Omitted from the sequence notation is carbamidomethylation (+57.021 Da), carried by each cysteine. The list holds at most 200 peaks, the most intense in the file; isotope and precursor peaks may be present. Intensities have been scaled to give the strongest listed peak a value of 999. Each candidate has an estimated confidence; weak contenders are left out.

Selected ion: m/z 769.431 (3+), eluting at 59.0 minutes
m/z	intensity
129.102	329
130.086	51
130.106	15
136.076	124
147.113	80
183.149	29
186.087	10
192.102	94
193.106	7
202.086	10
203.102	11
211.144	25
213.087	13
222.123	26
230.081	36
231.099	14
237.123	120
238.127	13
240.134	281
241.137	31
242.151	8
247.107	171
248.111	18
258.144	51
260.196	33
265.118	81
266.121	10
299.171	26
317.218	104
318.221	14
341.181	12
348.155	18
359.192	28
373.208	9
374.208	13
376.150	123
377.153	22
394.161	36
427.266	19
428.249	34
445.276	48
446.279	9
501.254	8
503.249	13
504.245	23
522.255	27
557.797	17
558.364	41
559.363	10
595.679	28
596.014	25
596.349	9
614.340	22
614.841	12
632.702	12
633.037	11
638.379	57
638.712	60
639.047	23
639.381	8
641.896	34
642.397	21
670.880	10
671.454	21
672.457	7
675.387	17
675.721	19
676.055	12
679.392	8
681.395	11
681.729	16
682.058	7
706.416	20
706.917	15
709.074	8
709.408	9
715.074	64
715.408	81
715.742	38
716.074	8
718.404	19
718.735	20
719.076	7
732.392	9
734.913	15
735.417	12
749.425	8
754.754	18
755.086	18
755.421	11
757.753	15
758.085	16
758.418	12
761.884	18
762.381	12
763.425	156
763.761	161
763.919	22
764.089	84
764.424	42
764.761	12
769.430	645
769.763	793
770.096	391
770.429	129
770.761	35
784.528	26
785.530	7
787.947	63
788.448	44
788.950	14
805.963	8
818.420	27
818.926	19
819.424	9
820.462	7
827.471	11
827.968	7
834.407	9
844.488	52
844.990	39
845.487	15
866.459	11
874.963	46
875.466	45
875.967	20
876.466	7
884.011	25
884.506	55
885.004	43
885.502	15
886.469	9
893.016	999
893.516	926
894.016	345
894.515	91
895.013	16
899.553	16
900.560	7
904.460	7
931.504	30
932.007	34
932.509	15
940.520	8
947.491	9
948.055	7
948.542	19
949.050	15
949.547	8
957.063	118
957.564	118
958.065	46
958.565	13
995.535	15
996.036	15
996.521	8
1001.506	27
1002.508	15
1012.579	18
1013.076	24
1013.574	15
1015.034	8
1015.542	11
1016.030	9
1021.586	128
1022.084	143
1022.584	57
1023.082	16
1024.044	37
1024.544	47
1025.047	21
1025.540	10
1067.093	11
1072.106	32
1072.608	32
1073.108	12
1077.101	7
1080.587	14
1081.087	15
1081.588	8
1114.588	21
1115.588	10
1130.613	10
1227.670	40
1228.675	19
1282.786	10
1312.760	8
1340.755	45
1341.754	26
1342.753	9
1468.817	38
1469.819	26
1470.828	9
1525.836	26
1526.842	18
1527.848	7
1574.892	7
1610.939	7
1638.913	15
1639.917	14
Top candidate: YTEKPLYENLRDILLQGLK
How sure: 99%
Modifications: none | Molecular formula: C106H172N26O31 | Monoisotopic mass: 2305.2682 Da | Matched intensity: 88% | Bond coverage: 16 of 18 | Protein: Serine/threonine-protein kinase VRK1 (VRK1, Q99986) | Position in protein: 311-329 | Measured neutral mass: 2305.271 Da | Order not fixed by the main ion series: N9-R11
Marked peaks: 893.016 y15++; 893.516 y15++ 13C; 769.763 precursor+++ 13C; 769.430 precursor+++; 770.096 precursor+++ 13C2; 894.016 y15++ 13C2; 129.102 y1-H2O; 240.134 internal EK-H2O; 247.107 b2-H2O; 763.761 precursor-H2O+++ 13C; 763.425 precursor-H2O+++; 1022.084 y17++ 13C; 770.429 precursor+++ 13C3; 1021.586 y17++; 136.076 imm. Y; 376.150 b3-H2O; 237.123 a2; 957.564 y16++ 13C; 957.063 y16++; 317.218 y3; 894.515 y15++ 13C3; 764.089 precursor-H2O+++ 13C2; 265.118 b2; 715.408 y18+++ 13C; 147.113 y1; 715.074 y18+++; 787.947 y13++; 638.712 y16+++ 13C; 1022.584 y17++ 13C2; 638.379 y16+++; 884.506 y15-NH3++; 844.488 y14++; 258.144 internal EK; 130.086 y1-NH3; 445.276 y4; 1024.544 b17++ 13C; 874.963 b14++; 958.065 y16++ 13C2; 875.466 b14++ 13C; 788.448 y13++ 13C; 885.004 y15-NH3++ 13C; 764.424 precursor-H2O+++ 13C3; 558.364 y5; 844.990 y14++ 13C; 715.742 y18+++ 13C2; 1024.044 b17++; 394.161 b3; 932.007 b15++ 13C; 641.896 y11++; 428.249 y4-NH3; 260.196 y2; 1072.106 y18++; 1072.608 y18++ 13C; 241.137 internal EK-H2O 13C; 931.504 b15++; 183.149 internal PL-CO; 359.192 internal TEK; 818.420 b13++; 522.255 b4; 784.528 y7; 299.171 internal LQG; 211.144 internal PL; 884.011 y15-H2O++; 1013.076 y17-H2O++ 13C; 504.245 b4-H2O; 639.047 y16+++ 13C2; 377.153 b3-H2O 13C; 1025.047 b17++ 13C2; 642.397 y11++ 13C; 706.416 y12++; 875.967 b14++ 13C2; 948.542 y16-NH3++; 427.266 y4-H2O; 818.926 b13++ 13C; 1012.579 y17-H2O++; 761.884 b12++; 248.111 b2-H2O 13C; 899.553 y8; 1023.082 y17++ 13C3; 681.729 y17+++ 13C; 706.917 y12++ 13C; 845.487 y14++ 13C2; 949.050 y16-NH3++ 13C; 130.106 y1-H2O 13C; 995.535 b16++; 1081.087 b18++ 13C; 996.036 b16++ 13C; 1013.574 y17-H2O++ 13C2; 932.509 b15++ 13C2; 885.502 y15-NH3++ 13C2; 231.099 internal TE; 318.221 y3 13C; 788.950 y13++ 13C2; 1080.587 b18++; 238.127 a2 13C; 958.565 y16++ 13C3; 503.249 internal PLYE; 213.087 internal TE-H2O; 374.208 internal PLY; 762.381 b12++ 13C; 1073.108 y18++ 13C2; 341.181 internal TEK-H2O; 1015.542 b17-H2O++ 13C; 681.395 y17+++; 203.102 internal TE-CO; 1282.786 y11; 1025.540 b17++ 13C3; 186.087 internal QG; 266.121 b2 13C; 559.363 y5 13C; 446.279 y4 13C; 819.424 b13++ 13C2; 732.392 b6; 716.074 y18+++ 13C3; 242.151 internal LQ; 949.547 y16-NH3++ 13C2; 639.381 y16+++ 13C3; 1081.588 b18++ 13C2; 1015.034 b17-H2O++; 785.530 y7 13C; 1574.892 y13; 876.466 b14++ 13C3; 682.058 y17+++ 13C2; 948.055 y16-H2O++; 900.560 y8 13C

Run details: The analysed material came from Homo sapiens. Fragmentation was done with HCD.